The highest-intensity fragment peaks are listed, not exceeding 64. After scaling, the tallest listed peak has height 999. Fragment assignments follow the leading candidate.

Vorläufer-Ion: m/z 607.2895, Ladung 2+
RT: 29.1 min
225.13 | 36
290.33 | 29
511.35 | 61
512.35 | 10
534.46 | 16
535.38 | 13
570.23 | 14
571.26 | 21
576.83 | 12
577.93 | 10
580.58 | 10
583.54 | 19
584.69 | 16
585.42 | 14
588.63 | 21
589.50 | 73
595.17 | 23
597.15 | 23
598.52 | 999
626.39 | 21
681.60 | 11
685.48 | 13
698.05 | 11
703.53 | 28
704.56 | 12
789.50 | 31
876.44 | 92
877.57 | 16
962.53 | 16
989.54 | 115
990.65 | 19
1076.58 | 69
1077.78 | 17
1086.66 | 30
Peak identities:
- 511.35: y4
- 626.39: y5 +D
- 789.50: y6 +Y
- 876.44: y7 +S
- 989.54: y8 +L
- 1076.58: y9 +S
- 225.13: b2 +HS
- 703.53: b6
- 598.52: precursor-H2O++
- 512.35: y4 isotope
- 704.56: b6 isotope
- 877.57: y7 isotope
- 990.65: y8 isotope
- 1077.78: y9 isotope
Interpretation: HSLSYDC(cam)IGR(+6) - 99%
Modifications: carbamidomethylation on C7 and a heavy SILAC label on R10
Formula: C44[13C]6H78N16O17S
Intensity explained: 79%
Backbone bonds with an ion: 6 of 9
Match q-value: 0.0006
Protein: Hydroxymethylglutaryl-CoA synthase, cytoplasmic (Hmgcs1, Q8JZK9)
Residues: 80-89
Taxon: Mus musculus
Neutral mass: 1212.564 Da

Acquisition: Sampled organism(s): Mus musculus. The peptides come from proteins digested with trypsin. The instrument used was LTQ Orbitrap. Fragment masses are of low resolution, good to about 0.5 m/z.